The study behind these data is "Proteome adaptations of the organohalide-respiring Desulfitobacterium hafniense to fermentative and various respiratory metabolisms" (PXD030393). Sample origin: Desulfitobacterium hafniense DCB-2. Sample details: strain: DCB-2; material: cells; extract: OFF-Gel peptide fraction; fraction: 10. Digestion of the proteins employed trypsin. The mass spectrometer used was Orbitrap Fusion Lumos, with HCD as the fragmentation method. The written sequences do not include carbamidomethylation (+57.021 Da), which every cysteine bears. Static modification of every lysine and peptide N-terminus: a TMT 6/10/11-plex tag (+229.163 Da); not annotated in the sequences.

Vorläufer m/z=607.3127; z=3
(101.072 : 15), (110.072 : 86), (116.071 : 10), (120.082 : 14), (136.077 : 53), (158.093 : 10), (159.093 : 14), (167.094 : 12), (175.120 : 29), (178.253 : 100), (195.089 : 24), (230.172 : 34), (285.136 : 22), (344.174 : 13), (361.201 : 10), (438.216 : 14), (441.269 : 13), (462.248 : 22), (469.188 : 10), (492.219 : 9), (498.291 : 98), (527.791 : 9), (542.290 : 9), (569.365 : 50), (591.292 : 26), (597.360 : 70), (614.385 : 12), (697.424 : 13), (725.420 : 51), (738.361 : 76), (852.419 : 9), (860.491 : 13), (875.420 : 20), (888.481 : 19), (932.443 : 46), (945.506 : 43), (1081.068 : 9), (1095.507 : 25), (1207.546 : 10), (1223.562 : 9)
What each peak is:
mz,ion
175.120,y1
361.201,y2
462.248,y3
591.292,y4
738.361,y5
875.420,y6
438.216,y6^2
932.443,y7
1095.507,y8
1223.562,y9
441.269,b3
498.291,b4
597.360,b5
725.420,b6
888.481,b7
945.506,b8
158.093,y1-NH3
344.174,y2-NH3
569.365,a5
697.424,a6
860.491,a7
167.094,internal GH-CO
195.089,internal GH
285.136,internal HF
101.072,imm(Q)
110.072,imm(H)
120.082,imm(F)
136.077,imm(Y)
159.093,imm(W)
230.172,whole tag
Top hit: PGGGVQYGHFETWR
Match probability: 0.99
Mods: only the fixed ones
Molecular formula: C81[13C]4H119N22[15N]O22
Calculated mass: 1818.9005 Da
Error: +8.7 ppm
Cleavages seen: 11 of 13
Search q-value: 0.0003
From protein: Nitrate reductase (Dhaf_0550, B8FUX1)
Position in protein: 322-335
Precursor neutral mass: 1818.916 Da
Residues the ladder does not order: P1-G3